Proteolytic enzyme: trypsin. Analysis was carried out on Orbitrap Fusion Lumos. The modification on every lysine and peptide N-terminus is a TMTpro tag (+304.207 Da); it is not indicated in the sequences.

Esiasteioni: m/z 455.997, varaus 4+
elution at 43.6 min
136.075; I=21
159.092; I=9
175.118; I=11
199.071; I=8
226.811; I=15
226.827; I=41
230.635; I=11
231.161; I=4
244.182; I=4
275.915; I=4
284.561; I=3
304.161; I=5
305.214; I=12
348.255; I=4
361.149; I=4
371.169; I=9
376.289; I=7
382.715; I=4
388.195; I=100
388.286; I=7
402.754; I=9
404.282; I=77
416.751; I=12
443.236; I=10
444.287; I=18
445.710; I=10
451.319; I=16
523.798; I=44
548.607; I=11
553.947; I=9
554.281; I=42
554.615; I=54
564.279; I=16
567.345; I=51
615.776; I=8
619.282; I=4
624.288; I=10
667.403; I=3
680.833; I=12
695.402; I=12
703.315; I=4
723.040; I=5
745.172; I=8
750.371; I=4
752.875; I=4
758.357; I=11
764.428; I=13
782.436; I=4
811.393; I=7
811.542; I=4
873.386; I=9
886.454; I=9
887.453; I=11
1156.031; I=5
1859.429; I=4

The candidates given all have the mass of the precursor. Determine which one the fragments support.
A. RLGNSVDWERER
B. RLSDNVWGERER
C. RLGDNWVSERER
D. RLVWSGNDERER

Answer: A (RLGNSVDWERER). b and y ions matched to peaks: 10 for A, 6 for B, 7 for C and 6 for D.

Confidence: 99%
Assignments: 159.092 is immonium W | 175.118 is y1 | 230.635 is y3^2 | 231.161 is b1^2 | 304.161 is y2 | 305.214 is intact tag | 388.195 is y5^2 | 416.751 is b5^2 | 443.236 is y3-17 | 445.710 is y6^2 | 523.798 is b7^2 | 615.776 is y10-17^2 | 624.288 is y10^2 | 680.833 is y11^2 | 758.357 is y5-17 | 873.386 is y6-17